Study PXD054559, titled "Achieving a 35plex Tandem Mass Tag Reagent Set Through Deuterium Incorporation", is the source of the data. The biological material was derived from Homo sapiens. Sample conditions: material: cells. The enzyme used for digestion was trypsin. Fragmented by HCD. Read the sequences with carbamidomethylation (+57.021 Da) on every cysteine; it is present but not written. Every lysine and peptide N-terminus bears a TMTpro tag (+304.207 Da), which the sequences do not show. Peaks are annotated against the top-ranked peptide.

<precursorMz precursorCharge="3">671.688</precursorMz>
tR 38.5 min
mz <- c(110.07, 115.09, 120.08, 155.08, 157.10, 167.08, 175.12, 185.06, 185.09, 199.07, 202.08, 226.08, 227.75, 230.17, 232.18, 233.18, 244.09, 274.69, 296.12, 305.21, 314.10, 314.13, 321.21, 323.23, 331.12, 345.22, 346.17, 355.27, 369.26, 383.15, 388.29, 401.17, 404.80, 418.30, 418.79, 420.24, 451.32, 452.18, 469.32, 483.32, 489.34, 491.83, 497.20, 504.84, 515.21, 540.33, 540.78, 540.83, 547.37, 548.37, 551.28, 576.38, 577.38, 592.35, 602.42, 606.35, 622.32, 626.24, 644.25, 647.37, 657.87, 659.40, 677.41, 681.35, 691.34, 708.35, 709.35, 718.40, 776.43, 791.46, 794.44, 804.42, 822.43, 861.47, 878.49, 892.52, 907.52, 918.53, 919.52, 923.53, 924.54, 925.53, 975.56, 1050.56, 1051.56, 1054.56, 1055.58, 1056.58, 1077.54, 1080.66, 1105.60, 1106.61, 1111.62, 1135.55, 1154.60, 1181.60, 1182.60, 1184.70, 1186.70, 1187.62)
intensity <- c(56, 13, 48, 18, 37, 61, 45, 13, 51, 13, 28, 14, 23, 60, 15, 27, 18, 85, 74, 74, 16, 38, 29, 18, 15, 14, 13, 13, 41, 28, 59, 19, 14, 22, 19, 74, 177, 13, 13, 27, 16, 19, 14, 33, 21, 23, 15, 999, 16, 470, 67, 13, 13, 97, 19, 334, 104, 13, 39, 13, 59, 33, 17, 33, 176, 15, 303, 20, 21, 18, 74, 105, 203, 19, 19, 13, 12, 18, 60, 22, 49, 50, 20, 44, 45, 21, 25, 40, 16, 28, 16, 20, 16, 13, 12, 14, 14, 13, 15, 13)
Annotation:
274.69 → y2++
296.12 → int. PSE-H2O
305.21 → intact tag
314.13 → int. PSE
331.12 → int. ESN
401.17 → int. PSES
420.24 → b1
451.32 → y1
515.21 → int. PSESN
548.37 → y2
551.28 → b2
622.32 → b3
644.25 → int. PSESNE
659.40 → y3-H2O
677.41 → y3
681.35 → a4
691.34 → b4-H2O
709.35 → b4
791.46 → y4
794.44 → a5
804.42 → b5-H2O
822.43 → b5
861.47 → y5-NH3
878.49 → y5
1077.54 → y7-NH3
Matches:
- DMASLPSESNEPK (secure)
Mods: only the fixed ones
Formula: C73[13C]14H143N17[15N]4O30S
Calculated monoisotopic mass: 2012.0382 Da
Share of listed intensity explained: 41%
Protein's organism: Homo sapiens
Precursor neutral mass: 2012.042 Da
Residues whose order the peaks leave open: P6-E8